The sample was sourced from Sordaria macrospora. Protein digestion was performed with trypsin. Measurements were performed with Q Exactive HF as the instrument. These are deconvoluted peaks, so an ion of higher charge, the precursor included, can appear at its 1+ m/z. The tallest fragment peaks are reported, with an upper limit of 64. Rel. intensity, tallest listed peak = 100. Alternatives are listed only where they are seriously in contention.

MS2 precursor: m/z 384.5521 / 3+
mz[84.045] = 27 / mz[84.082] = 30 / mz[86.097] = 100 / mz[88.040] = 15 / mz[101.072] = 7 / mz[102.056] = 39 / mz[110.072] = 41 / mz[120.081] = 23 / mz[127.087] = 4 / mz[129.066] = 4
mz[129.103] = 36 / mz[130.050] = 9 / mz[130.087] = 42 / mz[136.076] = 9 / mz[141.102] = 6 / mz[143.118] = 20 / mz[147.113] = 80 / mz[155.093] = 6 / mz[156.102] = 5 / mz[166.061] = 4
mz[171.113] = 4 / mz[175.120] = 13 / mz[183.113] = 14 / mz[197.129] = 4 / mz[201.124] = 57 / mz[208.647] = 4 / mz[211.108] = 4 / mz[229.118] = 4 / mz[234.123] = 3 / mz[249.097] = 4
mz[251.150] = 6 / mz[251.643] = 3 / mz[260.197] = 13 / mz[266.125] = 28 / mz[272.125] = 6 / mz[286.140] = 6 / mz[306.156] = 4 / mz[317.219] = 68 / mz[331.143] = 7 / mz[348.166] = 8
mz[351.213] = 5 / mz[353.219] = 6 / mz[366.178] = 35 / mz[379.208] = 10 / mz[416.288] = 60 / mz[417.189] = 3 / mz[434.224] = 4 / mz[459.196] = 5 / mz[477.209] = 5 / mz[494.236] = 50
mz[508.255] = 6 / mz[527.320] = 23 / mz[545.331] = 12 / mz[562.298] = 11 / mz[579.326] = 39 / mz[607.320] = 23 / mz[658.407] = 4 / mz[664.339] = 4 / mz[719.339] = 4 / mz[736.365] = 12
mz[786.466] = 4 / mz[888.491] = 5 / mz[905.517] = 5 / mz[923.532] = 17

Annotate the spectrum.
{"147.113": "y1 +K", "260.197": "y2 +I", "317.219": "y3 +G", "416.288": "y4 +V", "208.647": "y4++", "545.331": "y5 +E", "786.466": "y7 +QL", "923.532": "y8 +H", "229.118": "b2 +DI", "366.178": "b3 +H", "494.236": "b4 +Q", "607.320": "b5 +L", "736.365": "b6 +E", "129.103": "y1-H2O", "130.087": "y1-NH3", "527.320": "y5-H2O", "905.517": "y8-H2O", "211.108": "b2-H2O", "348.166": "b3-H2O", "477.209": "b4-NH3", "719.339": "b6-NH3", "88.040": "a1", "201.124": "a2", "579.326": "a5", "143.118": "int. GI-CO", "171.113": "int. GI", "251.150": "int. IH", "266.125": "int. HQ", "286.140": "int. EVG", "379.208": "int. IHQ", "508.255": "int. HQLE", "84.045": "immonium E-H2O", "84.082": "immonium K-NH3", "86.097": "immonium L/I", "101.072": "immonium Q", "102.056": "immonium E", "110.072": "immonium H"}

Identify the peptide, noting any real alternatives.
DIHQLEVGIK (confidence 0.99)

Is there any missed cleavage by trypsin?
No, none.